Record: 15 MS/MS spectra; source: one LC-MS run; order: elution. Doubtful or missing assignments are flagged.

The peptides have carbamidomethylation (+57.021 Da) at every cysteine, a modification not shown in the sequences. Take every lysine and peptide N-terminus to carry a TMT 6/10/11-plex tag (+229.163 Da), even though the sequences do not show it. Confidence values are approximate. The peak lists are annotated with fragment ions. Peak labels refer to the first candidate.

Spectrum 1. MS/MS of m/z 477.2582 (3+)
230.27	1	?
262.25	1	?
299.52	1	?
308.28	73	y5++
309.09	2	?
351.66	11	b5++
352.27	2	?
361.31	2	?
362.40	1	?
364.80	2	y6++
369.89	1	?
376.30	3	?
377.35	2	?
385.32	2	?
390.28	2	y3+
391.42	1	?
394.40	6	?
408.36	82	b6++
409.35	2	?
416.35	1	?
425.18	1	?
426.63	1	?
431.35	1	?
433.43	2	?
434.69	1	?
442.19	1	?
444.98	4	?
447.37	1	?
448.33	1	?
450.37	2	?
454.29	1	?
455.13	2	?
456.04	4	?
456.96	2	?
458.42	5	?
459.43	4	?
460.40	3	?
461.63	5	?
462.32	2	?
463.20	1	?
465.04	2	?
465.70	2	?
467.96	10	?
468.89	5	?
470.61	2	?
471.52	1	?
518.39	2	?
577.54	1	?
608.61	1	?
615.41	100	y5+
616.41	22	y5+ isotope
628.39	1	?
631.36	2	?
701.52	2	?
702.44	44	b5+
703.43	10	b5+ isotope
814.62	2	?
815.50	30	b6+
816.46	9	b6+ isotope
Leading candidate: QASDAIPQQSR
Posterior probability: 0.99
Runners-up: none found
Explained intensity: 78%
Observed mass: 1428.753 Da

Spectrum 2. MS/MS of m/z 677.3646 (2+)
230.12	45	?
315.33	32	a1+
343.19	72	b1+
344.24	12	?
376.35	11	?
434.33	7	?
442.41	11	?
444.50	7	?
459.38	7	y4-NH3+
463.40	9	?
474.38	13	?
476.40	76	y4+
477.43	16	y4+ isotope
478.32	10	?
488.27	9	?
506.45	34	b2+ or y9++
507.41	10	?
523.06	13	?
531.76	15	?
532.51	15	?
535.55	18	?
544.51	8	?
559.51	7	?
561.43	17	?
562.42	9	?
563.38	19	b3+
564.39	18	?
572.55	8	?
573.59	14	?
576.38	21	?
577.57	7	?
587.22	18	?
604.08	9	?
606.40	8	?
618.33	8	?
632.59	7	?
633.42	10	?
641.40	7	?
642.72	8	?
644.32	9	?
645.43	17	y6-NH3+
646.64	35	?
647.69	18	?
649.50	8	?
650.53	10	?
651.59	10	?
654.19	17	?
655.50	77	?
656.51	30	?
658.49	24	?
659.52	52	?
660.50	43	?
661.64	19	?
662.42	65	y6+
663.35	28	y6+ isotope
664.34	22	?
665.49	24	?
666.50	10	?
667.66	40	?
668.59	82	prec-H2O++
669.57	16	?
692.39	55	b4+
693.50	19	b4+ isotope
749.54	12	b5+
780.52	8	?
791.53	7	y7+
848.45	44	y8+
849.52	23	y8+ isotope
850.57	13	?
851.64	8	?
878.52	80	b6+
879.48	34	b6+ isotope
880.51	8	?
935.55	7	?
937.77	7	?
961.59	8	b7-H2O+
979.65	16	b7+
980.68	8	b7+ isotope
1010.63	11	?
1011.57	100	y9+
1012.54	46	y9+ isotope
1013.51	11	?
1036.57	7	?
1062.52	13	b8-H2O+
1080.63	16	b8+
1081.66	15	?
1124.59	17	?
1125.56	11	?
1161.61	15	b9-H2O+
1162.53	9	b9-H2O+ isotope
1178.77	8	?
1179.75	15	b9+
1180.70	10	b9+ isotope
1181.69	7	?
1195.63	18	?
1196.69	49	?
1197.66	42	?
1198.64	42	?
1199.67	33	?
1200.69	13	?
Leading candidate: IYGEGETTVR
Posterior probability: 0.99
Runners-up: none found
Explained intensity: 45%
Observed mass: 1352.715 Da

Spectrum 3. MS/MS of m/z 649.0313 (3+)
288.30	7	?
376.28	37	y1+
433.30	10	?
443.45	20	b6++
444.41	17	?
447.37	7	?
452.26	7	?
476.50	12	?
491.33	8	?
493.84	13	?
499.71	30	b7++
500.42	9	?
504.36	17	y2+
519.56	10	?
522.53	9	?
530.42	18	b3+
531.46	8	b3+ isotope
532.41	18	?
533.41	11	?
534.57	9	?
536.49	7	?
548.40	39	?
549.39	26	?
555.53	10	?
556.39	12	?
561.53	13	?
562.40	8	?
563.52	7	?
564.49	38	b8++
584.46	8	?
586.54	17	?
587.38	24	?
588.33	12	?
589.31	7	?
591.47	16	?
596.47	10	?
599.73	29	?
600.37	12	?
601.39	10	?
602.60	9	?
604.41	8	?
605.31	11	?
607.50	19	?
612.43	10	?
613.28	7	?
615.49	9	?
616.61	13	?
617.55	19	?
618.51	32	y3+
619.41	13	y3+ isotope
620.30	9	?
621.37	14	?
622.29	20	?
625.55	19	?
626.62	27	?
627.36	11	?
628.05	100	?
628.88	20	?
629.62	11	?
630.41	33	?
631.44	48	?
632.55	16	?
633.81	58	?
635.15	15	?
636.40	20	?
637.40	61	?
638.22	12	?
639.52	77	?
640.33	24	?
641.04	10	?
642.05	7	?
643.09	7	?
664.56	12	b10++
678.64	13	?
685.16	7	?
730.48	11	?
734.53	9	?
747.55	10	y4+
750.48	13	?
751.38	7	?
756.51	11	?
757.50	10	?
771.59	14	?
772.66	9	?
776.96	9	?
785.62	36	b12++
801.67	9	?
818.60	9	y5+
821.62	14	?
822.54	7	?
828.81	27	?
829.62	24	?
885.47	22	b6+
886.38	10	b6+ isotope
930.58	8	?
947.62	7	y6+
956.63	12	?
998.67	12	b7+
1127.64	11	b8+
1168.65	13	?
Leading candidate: QATINQLEAENQK
Posterior probability: 0.99
Runners-up: none found
Explained intensity: 20%
Observed mass: 1944.072 Da

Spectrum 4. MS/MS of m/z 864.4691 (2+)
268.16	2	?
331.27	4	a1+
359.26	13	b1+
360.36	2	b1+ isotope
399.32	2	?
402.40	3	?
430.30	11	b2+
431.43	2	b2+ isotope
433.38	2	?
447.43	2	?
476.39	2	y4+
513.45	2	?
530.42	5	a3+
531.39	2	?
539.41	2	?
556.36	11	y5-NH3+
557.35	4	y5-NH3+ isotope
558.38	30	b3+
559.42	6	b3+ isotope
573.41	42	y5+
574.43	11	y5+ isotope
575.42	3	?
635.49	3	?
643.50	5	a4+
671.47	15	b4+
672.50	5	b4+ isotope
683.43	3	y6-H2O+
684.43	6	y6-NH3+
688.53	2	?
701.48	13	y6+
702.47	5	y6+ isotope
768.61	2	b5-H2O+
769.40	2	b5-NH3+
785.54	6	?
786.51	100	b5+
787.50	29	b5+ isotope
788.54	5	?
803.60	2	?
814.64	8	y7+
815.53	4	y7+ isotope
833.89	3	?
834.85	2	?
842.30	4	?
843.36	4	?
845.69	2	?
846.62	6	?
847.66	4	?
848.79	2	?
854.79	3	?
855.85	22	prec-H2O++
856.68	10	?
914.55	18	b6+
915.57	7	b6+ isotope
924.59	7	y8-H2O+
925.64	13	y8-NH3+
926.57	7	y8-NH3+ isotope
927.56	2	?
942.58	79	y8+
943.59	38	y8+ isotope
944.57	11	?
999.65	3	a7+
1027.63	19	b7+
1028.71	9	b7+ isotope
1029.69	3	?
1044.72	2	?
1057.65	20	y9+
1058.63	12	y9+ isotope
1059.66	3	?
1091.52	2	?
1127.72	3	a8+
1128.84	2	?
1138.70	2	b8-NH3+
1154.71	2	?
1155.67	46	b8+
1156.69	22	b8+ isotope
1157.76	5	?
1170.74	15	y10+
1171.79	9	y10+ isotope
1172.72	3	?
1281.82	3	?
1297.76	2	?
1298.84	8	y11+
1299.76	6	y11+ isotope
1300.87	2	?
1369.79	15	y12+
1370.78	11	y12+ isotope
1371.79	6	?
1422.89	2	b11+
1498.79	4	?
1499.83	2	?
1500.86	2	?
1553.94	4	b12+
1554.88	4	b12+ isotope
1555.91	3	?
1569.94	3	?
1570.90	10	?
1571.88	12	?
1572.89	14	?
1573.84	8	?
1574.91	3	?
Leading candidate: EAQIDQIQPGLMR
Posterior probability: 0.99
Runners-up: none found
Explained intensity: 80%
Observed mass: 1726.924 Da

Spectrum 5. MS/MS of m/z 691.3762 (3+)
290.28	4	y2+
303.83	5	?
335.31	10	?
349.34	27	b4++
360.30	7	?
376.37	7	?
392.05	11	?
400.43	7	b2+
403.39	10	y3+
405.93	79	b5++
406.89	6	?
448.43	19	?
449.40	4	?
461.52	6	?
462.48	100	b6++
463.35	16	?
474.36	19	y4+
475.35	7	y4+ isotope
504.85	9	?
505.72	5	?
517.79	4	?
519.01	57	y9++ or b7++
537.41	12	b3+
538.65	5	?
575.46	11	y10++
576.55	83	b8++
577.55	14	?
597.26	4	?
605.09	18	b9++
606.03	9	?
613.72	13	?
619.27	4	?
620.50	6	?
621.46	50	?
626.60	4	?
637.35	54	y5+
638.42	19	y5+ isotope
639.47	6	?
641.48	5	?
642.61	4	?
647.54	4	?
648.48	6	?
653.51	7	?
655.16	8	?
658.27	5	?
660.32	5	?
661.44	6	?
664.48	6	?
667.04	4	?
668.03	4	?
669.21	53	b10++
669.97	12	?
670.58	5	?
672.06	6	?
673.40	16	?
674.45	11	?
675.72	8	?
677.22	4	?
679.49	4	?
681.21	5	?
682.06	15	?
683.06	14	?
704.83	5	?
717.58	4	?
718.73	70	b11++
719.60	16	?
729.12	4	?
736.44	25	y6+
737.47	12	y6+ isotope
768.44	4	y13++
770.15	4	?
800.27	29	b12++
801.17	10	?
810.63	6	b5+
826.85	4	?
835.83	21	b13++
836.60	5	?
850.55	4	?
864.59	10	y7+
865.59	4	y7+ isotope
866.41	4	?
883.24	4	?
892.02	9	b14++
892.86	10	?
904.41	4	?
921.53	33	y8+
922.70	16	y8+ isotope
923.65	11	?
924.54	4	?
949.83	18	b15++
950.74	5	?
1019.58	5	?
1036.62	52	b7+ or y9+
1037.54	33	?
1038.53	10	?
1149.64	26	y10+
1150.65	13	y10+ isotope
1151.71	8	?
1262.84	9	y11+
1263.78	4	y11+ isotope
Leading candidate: GIHCLLIDGQVYALDR
Posterior probability: 0.99
Runners-up: none found
Explained intensity: 63%
Observed mass: 2071.107 Da

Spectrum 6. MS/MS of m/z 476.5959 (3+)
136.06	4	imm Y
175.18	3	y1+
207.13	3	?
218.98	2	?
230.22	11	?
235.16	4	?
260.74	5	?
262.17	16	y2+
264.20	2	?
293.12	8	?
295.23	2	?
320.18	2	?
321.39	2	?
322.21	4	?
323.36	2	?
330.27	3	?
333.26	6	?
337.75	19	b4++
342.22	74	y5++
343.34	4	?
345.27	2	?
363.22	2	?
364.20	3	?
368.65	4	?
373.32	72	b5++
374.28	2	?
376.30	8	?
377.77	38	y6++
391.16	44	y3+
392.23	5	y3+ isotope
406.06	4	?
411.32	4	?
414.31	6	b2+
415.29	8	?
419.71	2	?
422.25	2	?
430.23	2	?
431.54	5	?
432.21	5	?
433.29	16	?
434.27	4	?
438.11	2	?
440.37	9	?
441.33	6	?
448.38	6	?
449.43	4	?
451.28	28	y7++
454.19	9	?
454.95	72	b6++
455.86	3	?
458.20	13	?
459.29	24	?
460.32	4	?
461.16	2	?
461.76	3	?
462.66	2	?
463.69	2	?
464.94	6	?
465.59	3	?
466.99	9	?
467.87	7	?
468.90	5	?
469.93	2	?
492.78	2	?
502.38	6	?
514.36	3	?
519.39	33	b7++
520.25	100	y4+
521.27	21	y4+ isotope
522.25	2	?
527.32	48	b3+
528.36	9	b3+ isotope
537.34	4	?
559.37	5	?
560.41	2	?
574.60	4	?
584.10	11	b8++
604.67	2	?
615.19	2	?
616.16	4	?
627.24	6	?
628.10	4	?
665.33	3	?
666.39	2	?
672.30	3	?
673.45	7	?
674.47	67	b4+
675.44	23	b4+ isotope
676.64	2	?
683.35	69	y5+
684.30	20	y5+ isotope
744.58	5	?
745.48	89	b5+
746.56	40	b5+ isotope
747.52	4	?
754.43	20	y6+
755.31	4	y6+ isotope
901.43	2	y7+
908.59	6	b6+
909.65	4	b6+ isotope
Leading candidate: AILFAYEESR
Posterior probability: 0.99
Runners-up: none found
Explained intensity: 74%
Observed mass: 1426.766 Da

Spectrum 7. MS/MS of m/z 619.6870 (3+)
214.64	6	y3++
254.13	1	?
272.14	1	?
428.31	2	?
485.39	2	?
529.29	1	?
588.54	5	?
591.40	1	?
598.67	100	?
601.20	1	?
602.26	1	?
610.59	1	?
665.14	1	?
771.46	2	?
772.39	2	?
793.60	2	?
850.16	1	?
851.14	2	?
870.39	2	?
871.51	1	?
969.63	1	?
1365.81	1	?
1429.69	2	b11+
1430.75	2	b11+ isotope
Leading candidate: AIDELVVVVM(ox)DRPR
Posterior probability: 0.90
Runners-up: none found
Explained intensity: 7%
Observed mass: 1856.039 Da

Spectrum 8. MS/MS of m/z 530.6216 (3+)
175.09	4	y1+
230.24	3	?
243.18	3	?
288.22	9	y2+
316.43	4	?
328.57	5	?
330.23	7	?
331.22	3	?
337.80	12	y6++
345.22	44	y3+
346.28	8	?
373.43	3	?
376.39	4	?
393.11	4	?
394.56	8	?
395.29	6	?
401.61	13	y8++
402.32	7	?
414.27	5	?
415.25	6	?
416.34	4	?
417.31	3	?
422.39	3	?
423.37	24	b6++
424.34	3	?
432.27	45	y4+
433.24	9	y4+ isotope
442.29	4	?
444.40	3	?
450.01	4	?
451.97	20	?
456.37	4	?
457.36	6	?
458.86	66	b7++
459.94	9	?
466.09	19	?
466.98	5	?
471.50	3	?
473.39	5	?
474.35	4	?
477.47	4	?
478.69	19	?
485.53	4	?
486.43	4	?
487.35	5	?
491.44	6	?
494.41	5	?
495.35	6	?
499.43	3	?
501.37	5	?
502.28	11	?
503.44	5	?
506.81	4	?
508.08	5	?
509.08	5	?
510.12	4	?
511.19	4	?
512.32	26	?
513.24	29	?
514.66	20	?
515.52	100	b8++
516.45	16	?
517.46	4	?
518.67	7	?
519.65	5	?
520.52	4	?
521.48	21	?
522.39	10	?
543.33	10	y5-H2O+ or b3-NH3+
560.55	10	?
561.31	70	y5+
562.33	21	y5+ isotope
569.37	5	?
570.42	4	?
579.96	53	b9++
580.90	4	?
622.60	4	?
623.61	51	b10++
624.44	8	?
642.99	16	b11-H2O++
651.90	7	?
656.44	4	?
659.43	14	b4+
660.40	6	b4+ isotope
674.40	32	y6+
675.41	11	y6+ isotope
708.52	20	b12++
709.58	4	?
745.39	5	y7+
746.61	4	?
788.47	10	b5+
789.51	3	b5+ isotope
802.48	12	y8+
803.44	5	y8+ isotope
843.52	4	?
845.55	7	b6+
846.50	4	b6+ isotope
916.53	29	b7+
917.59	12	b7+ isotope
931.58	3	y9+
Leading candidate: SGWVEGAIESGLR
Posterior probability: 0.99
Runners-up: none found
Explained intensity: 60%
Observed mass: 1588.843 Da

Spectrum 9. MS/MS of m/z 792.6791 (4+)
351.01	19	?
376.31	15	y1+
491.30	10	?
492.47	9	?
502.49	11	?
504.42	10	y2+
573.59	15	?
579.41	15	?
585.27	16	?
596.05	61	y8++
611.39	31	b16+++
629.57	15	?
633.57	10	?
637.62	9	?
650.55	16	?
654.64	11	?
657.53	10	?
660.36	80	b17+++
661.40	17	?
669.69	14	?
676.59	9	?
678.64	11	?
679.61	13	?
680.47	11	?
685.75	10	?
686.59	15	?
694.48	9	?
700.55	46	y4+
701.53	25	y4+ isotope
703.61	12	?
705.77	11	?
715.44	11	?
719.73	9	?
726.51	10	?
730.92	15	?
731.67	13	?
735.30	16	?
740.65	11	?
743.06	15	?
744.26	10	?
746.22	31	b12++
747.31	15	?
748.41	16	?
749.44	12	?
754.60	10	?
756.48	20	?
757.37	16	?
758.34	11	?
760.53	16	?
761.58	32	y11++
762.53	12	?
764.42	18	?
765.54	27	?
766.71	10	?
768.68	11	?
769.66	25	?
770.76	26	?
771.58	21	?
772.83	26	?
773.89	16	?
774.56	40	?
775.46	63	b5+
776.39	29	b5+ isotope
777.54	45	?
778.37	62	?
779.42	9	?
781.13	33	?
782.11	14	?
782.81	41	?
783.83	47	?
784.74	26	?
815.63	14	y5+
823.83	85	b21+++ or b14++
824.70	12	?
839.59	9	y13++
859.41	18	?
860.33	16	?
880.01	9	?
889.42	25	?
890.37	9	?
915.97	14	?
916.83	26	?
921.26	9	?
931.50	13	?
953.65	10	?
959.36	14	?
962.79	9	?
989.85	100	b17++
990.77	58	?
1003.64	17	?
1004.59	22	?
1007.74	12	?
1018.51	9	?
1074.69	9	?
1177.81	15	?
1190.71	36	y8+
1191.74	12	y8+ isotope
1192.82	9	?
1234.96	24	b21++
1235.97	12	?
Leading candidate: VLVAYHEAGHALVGALM(ox)PDYDPVQK
Posterior probability: 0.99
Runners-up: none found
Explained intensity: 34%
Observed mass: 3166.687 Da

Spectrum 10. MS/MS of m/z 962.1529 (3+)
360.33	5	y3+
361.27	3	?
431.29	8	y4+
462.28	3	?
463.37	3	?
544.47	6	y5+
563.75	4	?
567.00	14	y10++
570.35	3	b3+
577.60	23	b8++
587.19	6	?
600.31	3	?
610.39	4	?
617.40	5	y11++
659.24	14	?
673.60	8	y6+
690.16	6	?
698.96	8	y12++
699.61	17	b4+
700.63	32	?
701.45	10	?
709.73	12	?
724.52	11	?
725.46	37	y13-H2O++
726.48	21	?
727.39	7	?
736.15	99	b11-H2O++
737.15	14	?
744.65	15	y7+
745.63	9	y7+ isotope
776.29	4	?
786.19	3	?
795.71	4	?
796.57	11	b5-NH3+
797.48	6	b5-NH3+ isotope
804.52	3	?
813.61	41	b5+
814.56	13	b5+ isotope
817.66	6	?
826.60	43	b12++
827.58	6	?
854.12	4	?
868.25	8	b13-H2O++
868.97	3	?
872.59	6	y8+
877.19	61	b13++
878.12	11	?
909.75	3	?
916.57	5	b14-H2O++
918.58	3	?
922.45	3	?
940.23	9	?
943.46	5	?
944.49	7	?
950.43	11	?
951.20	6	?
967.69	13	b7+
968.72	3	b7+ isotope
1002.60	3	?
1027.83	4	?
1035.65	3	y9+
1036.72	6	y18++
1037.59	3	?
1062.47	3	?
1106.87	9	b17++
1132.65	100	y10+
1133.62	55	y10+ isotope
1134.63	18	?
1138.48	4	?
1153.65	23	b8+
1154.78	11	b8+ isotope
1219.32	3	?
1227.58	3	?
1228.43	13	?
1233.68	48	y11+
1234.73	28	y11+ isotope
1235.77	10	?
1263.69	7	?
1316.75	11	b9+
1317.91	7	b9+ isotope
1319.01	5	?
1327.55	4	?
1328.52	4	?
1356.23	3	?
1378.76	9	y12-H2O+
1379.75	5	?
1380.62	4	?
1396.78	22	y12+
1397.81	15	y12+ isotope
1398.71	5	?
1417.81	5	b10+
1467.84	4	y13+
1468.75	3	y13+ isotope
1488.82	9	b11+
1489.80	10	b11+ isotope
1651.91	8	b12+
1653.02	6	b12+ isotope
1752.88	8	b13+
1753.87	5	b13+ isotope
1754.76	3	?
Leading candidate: NILENPGWYTAYTPYQAEIAQGR
Posterior probability: 0.99
Runners-up: none found
Explained intensity: 72%
Observed mass: 2883.437 Da

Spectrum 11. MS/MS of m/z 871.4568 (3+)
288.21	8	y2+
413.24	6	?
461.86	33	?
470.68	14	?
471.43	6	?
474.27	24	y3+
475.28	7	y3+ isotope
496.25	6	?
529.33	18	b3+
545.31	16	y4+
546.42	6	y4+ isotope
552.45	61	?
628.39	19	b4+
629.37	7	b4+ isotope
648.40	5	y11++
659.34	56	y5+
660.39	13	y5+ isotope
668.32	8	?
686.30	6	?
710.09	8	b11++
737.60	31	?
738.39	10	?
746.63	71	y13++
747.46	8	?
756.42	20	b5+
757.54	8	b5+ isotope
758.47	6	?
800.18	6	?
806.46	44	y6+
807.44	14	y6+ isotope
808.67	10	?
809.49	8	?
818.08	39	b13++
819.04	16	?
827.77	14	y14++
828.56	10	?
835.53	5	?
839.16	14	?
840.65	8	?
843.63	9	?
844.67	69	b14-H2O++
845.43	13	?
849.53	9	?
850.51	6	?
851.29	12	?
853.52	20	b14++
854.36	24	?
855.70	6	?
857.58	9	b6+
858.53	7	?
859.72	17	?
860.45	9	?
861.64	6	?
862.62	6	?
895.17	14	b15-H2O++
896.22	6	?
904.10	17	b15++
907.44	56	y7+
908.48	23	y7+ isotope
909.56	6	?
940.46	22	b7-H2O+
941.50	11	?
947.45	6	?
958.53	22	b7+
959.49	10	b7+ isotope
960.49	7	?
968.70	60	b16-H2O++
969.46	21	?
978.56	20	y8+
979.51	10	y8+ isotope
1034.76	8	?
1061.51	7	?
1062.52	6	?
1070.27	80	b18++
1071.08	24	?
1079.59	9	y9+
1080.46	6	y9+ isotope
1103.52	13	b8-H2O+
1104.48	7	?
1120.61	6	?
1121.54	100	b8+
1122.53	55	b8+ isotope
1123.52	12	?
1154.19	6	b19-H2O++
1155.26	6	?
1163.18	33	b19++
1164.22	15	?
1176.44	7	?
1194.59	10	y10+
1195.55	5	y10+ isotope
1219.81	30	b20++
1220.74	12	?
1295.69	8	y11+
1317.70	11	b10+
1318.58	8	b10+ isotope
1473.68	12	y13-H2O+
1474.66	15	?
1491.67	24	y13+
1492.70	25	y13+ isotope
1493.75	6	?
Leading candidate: GEIVQTTYPVTDTATFNAWLR
Posterior probability: 0.99
Runners-up: none found
Explained intensity: 67%
Observed mass: 2611.349 Da

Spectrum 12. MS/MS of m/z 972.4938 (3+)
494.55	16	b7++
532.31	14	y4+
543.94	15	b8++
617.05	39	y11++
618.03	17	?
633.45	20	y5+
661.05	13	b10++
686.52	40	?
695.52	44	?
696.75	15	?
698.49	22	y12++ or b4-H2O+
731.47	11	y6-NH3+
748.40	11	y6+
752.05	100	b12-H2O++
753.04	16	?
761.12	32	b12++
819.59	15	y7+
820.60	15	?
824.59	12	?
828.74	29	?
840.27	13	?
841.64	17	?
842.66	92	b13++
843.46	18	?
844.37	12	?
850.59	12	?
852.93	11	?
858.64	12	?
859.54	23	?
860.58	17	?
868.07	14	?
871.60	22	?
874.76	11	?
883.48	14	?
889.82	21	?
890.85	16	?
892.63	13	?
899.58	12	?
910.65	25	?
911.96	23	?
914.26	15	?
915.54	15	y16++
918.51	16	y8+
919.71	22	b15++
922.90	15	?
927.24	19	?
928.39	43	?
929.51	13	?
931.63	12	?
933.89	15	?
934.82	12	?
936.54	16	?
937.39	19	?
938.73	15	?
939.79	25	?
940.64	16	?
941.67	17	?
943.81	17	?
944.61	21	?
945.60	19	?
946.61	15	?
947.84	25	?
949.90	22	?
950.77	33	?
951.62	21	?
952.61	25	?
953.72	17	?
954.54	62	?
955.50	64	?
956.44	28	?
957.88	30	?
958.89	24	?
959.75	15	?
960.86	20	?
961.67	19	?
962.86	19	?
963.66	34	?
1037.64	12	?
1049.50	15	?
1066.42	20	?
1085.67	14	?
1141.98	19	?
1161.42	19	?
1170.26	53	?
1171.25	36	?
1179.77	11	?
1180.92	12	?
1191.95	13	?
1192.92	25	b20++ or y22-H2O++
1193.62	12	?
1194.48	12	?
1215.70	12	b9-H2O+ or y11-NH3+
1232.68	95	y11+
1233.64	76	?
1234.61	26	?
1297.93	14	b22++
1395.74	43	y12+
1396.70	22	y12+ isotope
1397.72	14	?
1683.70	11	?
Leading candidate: FHDSTGIVFSSLYPGCVADTPLFR
Posterior probability: 0.99
Runners-up: none found
Explained intensity: 29%
Observed mass: 2914.460 Da

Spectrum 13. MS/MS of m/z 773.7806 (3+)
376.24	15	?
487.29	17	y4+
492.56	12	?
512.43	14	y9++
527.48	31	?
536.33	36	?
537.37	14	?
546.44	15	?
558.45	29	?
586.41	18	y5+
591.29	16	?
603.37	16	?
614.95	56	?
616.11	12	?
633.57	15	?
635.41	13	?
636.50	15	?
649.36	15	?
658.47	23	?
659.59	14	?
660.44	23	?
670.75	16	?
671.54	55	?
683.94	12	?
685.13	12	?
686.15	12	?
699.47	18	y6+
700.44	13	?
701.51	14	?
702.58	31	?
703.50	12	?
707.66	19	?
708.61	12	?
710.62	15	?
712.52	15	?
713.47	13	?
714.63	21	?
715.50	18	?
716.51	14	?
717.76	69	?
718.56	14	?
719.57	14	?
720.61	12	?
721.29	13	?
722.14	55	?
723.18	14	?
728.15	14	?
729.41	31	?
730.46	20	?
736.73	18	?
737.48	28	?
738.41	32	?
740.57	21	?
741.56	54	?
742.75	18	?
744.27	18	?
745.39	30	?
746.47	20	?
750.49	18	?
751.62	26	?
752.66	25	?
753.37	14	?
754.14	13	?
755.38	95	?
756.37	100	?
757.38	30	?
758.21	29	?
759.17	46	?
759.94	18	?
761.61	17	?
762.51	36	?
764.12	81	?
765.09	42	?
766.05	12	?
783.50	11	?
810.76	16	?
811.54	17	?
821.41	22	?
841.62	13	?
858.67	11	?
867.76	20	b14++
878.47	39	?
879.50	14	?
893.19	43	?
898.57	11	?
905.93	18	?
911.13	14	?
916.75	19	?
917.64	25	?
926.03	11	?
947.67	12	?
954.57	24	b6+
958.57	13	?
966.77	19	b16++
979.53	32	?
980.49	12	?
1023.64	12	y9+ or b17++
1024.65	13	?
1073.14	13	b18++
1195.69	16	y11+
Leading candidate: YITYAIVAGDPNILVVNVR
Posterior probability: 0.90
Runners-up: none found
Explained intensity: 7%
Observed mass: 2318.320 Da

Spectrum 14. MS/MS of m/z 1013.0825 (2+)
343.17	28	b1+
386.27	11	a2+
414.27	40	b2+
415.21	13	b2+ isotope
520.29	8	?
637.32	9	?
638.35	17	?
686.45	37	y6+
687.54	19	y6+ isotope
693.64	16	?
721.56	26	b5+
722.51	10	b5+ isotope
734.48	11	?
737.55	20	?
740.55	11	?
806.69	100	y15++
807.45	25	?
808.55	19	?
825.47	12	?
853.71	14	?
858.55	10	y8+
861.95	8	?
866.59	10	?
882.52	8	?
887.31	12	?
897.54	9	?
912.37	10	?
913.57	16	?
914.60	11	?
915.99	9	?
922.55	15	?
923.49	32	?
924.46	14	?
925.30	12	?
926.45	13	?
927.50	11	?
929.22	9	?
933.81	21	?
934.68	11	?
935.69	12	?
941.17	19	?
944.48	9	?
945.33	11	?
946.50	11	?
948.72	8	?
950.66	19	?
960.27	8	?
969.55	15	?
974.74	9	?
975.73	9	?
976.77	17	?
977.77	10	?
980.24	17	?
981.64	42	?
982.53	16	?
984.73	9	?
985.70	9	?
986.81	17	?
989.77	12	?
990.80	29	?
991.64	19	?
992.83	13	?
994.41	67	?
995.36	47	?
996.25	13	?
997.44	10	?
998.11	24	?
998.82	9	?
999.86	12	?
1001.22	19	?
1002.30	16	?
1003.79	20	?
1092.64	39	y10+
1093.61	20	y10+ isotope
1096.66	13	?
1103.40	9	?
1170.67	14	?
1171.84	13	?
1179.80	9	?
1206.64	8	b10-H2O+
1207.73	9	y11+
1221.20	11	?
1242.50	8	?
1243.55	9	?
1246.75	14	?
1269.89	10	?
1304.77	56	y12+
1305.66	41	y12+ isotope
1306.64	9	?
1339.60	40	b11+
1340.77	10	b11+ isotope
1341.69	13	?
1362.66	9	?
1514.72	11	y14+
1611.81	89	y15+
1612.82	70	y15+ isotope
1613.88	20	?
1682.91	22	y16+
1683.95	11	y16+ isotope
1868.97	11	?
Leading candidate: LAPPIPDFSGDVSLVLR
Posterior probability: 0.99
Runners-up: none found
Explained intensity: 39%
Observed mass: 2024.150 Da

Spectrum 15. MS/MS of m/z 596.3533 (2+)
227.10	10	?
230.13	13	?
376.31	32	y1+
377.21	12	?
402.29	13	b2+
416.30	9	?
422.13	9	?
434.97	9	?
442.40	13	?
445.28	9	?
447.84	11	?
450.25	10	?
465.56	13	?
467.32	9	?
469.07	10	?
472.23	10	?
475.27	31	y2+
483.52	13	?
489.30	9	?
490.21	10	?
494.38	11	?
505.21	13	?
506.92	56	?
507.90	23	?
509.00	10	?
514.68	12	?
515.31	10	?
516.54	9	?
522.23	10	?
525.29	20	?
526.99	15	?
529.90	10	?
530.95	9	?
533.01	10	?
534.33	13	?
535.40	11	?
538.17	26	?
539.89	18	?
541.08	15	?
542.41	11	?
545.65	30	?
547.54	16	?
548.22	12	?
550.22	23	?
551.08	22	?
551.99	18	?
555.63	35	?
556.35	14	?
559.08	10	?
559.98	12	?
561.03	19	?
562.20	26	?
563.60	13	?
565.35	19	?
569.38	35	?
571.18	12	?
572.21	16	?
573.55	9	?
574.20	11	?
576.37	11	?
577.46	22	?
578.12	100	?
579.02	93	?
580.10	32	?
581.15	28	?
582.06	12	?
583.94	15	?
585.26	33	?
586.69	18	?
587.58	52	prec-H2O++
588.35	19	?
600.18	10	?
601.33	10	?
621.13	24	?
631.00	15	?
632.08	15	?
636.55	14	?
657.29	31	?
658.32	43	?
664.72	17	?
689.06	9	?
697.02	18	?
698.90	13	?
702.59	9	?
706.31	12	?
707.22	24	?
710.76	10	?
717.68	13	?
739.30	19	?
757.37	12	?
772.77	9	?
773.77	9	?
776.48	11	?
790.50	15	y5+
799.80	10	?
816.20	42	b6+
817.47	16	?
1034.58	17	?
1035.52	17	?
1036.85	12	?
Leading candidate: GDVSEVK
Posterior probability: 0.80
Runners-up: none found
Observed mass: 1190.692 Da

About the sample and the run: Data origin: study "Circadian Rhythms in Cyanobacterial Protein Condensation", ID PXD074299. Material from Synechococcus elongatus PCC 7942 = FACHB-805 was analysed. Sample conditions: strain: PCC 7942; time: dawn; extract: soluble supernatant fraction. The digestion used trypsin. Spectra were recorded on Orbitrap Fusion Lumos using CID fragmentation. Low-resolution MS/MS; allow 0.5 m/z on fragment masses.